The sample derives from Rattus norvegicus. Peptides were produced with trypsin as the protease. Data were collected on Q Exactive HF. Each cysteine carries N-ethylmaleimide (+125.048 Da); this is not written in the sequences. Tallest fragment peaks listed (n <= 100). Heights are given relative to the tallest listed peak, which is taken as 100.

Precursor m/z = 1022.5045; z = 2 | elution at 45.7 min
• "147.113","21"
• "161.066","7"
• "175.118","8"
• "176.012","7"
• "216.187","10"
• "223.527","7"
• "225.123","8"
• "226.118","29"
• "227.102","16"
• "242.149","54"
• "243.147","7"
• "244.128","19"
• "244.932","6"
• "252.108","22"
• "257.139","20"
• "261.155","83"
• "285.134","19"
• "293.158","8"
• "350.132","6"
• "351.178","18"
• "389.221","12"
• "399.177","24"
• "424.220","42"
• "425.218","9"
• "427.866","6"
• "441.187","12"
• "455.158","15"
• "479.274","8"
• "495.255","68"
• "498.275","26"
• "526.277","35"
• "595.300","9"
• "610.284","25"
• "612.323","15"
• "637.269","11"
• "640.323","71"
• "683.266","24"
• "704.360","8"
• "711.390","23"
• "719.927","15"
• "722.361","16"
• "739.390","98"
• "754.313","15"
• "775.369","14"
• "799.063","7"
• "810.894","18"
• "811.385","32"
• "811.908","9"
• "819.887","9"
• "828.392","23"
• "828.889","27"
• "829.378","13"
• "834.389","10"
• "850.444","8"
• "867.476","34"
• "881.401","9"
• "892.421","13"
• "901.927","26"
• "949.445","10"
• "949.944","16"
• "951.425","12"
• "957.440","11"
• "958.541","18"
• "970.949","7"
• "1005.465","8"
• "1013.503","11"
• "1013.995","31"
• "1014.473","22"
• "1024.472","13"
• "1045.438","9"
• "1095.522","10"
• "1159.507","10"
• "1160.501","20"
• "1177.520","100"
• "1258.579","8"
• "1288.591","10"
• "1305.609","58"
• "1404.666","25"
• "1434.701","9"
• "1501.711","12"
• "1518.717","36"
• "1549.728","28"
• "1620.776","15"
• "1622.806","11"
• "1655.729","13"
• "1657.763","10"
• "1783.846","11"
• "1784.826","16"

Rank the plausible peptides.
LQFHNVKPECLDAYNK, 99%

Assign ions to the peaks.
y1 (147.113) | y2 (261.155) | y3 (424.220) | y4 (495.255) | y5 (610.284) | y7 (951.425) | y9 (1177.520) | y10 (1305.609) | y11 (1404.666) | y12 (1518.717) | y13^2 (828.392) | y14^2 (901.927) | b2 (242.149) | b3 (389.221) | b4 (526.277) | b5 (640.323) | b6 (739.390) | b7 (867.476) | b11 (1434.701) | b12 (1549.728) | b12^2 (775.369) | b13 (1620.776) | b13^2 (810.894) | b14 (1783.846) | b14^2 (892.421) | b15^2 (949.445) | y2-18 (243.147) | y2-17 (244.128) | y9-18 (1159.507) | y9-17 (1160.501) | y10-17 (1288.591) | y12-17 (1501.711) | y13-17^2 (819.887) | y14-18 (1784.826) | y15-17^2 (957.440) | b2-17 (225.123) | b6-17 (722.361) | b7-17 (850.444) | a5 (612.323) | a6 (711.390) | precursor-18^2 (1013.503) | precursor-17^2 (1013.995) | internal PE (227.102) | internal HN (252.108) | internal FH-28 (257.139) | internal FH (285.134) | internal DAY (350.132) | internal HNV (351.178) | internal FHN (399.177) | internal PEC (455.158) | internal HNVK (479.274) | internal PECLD (683.266) | y13^2 isotope (828.889) | b15^2 isotope (949.944)

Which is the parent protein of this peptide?
Glioblastoma amplified sequence (Nipsnap2, Q5RK08), residues 71 to 86.